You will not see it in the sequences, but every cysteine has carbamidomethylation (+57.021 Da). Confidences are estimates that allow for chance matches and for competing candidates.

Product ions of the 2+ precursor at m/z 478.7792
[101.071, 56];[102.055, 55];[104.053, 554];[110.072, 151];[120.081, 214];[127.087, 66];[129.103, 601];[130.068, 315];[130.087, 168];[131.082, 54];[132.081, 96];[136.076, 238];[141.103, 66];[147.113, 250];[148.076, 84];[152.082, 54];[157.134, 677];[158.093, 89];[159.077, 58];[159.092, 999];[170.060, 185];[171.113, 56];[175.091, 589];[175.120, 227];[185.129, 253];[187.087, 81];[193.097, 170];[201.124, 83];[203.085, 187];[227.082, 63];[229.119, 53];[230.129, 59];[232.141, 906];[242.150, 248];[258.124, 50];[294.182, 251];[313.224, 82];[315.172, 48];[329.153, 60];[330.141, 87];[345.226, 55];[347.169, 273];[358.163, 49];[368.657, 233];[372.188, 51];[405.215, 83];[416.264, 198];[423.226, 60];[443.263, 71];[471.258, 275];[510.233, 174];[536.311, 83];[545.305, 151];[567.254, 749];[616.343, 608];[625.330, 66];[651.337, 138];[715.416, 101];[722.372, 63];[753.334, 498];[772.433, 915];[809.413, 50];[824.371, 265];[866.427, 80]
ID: ALGVAEAGLR
Reliability: 0.99
Modified residues: none
Calculated monoisotopic mass: 955.5451 Da
Error: -1.3 ppm
Explained intensity: 26%
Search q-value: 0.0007
Neutral mass: 955.544 Da
Residues whose order the peaks leave open: G8-L9
Labelled peaks: 175.120 = y1; 345.226 = y3; 416.264 = y4; 545.305 = y5; 616.343 = y6; 715.416 = y7; 772.433 = y8; 443.263 = y9 2+; 185.129 = b2; 242.150 = b3; 158.093 = y1-NH3; 157.134 = a2; 102.055 = imm. E

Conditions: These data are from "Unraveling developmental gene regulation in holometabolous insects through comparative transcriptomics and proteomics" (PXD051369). The sample derives from Bombyx mori. The digestion used trypsin. Precursors were fragmented using HCD; instrument: Orbitrap Exploris 480.